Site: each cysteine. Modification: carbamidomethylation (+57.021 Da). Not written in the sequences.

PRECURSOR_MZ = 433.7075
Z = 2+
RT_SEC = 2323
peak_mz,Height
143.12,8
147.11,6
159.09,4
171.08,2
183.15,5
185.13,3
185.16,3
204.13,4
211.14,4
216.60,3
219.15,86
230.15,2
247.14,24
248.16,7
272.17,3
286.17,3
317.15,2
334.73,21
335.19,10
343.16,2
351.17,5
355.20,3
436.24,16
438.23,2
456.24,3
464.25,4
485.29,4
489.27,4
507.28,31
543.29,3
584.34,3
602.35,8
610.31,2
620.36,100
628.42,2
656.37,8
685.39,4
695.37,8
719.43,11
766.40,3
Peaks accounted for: 147.11 (y1 +K); 204.13 (y2 +G); 351.17 (y3 +M[+15.9949]); 464.25 (y4 +L); 317.15 (y5-NH3 2+); 159.09 (immonium W)
Proposed peptide: ESWLM[+15.9949]GK (90%)
Modified residues: oxidation on M5
Formula: C38H59N9O12S
Monoisotopic mass: 865.4004 Da
Precursor mass error: +0.1 ppm
Bonds covered: 4 of 6
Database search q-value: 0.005
Precursor neutral mass: 865.400 Da
Order not fixed by the main ion series: E1-W3
Looks chimeric with: FVIATSTK, charge 2, m/z 433.75; its peaks: 247.14 (b2); 248.16 (y2); 335.19 (y3); 436.24 (y4); 507.28 (y5); 620.36 (y6); 719.43 (y7)

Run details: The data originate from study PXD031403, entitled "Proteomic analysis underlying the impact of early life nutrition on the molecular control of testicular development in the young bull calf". Organism: Bos taurus. Recorded for this sample: material: testes parenchyma. Protease used: trypsin. These are HCD spectra acquired on Q Exactive.